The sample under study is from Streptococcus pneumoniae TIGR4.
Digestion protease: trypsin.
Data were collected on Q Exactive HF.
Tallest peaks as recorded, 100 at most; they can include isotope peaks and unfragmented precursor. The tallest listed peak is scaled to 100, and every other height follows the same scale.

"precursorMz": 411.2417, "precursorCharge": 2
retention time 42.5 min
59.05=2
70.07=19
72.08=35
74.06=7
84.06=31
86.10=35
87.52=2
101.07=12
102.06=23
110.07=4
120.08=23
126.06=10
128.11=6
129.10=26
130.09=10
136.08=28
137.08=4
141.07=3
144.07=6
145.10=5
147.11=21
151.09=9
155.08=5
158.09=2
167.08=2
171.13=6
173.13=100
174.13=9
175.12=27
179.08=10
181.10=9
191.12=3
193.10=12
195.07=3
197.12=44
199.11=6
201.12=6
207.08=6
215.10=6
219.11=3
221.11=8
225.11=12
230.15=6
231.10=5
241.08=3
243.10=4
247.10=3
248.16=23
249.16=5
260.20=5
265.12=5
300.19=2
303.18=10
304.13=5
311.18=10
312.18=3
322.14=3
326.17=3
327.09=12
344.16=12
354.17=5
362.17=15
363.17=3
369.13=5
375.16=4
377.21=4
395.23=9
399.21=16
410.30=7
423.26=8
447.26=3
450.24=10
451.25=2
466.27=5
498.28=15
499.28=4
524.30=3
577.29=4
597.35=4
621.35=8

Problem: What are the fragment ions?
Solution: [(147.11, "y1"), (260.20, "y2"), (423.26, "y3"), (524.30, "y4"), (621.35, "y5"), (311.18, "y5++"), (201.12, "b2"), (130.09, "y1-NH3"), (74.06, "a1"), (173.13, "a2"), (70.07, "imm. P"), (72.08, "imm. V"), (86.10, "imm. L/I"), (136.08, "imm. Y"), (137.08, "imm. Y iso1"), (174.13, "a2 iso1")]

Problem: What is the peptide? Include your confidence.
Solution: TVPTYLK
Match confidence: secure